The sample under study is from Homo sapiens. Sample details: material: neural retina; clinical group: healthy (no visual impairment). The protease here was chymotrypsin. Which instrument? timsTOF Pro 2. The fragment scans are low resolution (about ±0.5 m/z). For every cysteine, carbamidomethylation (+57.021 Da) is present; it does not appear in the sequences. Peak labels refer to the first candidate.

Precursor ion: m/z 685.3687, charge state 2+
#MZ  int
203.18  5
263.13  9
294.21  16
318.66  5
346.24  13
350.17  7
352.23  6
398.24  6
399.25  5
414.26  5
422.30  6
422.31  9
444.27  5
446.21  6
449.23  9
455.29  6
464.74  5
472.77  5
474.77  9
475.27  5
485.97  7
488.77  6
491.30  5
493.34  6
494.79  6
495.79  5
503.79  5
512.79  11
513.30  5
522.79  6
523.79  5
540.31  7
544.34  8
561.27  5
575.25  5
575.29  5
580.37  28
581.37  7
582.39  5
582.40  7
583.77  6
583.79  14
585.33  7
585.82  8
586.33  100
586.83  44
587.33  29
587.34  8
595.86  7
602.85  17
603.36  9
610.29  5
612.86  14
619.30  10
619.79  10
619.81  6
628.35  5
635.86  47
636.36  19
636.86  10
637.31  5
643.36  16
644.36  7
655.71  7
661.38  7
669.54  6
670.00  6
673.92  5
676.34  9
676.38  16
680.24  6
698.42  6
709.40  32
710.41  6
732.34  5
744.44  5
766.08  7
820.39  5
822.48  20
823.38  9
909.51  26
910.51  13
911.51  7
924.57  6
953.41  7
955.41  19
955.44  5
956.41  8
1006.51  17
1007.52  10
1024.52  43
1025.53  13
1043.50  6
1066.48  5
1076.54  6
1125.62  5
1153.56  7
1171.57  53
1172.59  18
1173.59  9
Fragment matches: y2 +KF (294.21), y3 +K (422.31), y4 +A (493.34), y5 +S (580.37), y6 +E (709.40), y7 +I (822.48), y8 +S (909.51), y8++ (455.29), y9 +D (1024.52), y9++ (512.79), y10 +F (1171.57), y10++ (586.33), y11++ +V (635.86), b3 +VVF (346.24), b6 +DSI (661.38), b10 (1076.54), b11++ +K (602.85), y4-H2O (475.27), y9-H2O (1006.51), y10-H2O (1153.56), b6-H2O (643.36), p-H2O++ (676.38), y5 iso1 (581.37), b6-H2O iso1 (644.36), y6 iso1 (710.41), y7 iso1 (823.38), y8 iso1 (910.51), y9 iso1 (1025.53), y10 iso1 (1172.59)
Match: VVFDSIESAKKF
Confidence: 99%
Modifications: none
Formula: C64H100N14O19
Intensity explained: 51%
Bonds covered: 11 of 11
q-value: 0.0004
Measured neutral mass: 1368.723 Da